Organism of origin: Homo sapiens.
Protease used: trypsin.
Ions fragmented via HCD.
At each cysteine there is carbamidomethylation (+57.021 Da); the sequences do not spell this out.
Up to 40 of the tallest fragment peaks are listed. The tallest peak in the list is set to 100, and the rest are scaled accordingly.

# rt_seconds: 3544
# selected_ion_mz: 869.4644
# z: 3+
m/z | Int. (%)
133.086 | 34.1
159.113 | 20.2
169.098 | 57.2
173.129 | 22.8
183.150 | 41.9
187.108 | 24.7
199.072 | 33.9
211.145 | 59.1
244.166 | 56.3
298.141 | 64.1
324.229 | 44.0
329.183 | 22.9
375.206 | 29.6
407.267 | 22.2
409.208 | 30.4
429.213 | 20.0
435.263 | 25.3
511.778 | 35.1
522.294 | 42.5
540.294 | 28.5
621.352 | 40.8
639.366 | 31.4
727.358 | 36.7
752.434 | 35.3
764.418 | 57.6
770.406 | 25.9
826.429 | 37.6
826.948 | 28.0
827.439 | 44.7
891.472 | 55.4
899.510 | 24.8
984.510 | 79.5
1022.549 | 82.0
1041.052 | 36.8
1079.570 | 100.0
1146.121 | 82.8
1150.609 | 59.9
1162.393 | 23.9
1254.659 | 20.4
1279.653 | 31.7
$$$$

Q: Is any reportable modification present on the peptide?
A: Yes: deamidation on Q12.

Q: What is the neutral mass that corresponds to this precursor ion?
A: 2605.371 Da, where the mass equals 3 times (m/z − 1.00728).

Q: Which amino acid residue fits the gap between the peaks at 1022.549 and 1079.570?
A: The spacing of 57.021 matches glycine (G), whose residue mass is 57.021.

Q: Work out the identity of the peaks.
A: 244.166: y2, 375.206: y3, 727.358: y6, 826.429: y7, 1022.549: y9, 511.778: y9^2, 1079.570: y10, 540.294: y10^2, 1150.609: y11, 1279.653: y12, 770.406: y14^2, 826.948: y15^2, 891.472: y16^2, 984.510: y17^2, 1041.052: y18^2, 1146.121: y20^2, 764.418: y20^3, 187.108: b2, 169.098: b2-H2O, 298.141: b3-H2O, 159.113: a2, 183.150: int(PL-CO), 211.145: int(PL), 324.229: int(PLL), 429.213: int(LWE), 752.434: int(PLLWEL)

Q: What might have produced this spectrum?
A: VSEPLLWELFLQ(deam)AGPVVNTHMPK 99%